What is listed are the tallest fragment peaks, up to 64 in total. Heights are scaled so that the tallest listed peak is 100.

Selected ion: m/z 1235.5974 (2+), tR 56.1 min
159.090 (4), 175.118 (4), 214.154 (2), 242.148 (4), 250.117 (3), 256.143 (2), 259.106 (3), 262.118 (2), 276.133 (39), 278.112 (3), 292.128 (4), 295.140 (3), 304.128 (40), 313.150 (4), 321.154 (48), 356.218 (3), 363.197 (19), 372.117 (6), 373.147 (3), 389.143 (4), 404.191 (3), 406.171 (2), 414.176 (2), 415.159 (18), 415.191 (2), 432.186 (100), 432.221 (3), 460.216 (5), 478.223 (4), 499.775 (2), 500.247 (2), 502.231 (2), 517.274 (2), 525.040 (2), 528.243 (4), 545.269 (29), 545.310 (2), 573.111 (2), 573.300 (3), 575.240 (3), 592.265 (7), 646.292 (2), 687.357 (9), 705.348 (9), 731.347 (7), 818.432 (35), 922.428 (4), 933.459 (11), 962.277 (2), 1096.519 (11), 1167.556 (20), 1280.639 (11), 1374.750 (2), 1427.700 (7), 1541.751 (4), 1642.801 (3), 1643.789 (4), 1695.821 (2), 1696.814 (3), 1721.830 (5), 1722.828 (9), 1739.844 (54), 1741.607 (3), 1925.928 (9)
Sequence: [Delta:H(2)C(2)]-NYQLWPTNFIAYDILNDTSR
Probability correct: 90%
PTMs: an acetaldehyde adduct on the N-terminus
Monoisotopic mass: 2469.1965 Da
Observed mass: 2469.180 Da
Peaks accounted for: 175.12 (y1), 363.20 (y3), 478.22 (y4), 592.27 (y5), 705.35 (y6), 818.43 (y7), 933.46 (y8), 1096.52 (y9), 1167.56 (y10), 1280.64 (y11), 1427.70 (y12), 1541.75 (y13), 1642.80 (y14), 1739.84 (y15), 1925.93 (y16), 304.13 (b2), 432.19 (b3), 545.27 (b4), 731.35 (b5), 460.22 (y4-H2O), 575.24 (y5-NH3), 1721.83 (y15-H2O), 1722.83 (y15-NH3), 414.18 (b3-H2O), 415.16 (b3-NH3), 528.24 (b4-NH3), 276.13 (a2), 404.19 (a3), 517.27 (a4), 214.15 (internal QL-CO), 242.15 (internal QL), 262.12 (internal NF), 292.13 (internal YQ), 295.14 (internal PTN-H2O), 313.15 (internal PTN), 573.30 (internal PTNFI), 159.09 (imm W)

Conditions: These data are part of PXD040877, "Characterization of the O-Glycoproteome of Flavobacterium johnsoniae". The sample derives from Flavobacterium johnsoniae UW101. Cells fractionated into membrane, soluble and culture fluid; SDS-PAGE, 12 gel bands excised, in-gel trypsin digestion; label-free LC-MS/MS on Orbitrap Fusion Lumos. Recorded for this sample: strain: UW101; material: soluble fraction; extract: SDS-PAGE gel bands, trypsin digest. Digestion: trypsin. MS/MS acquired on Orbitrap Fusion Lumos.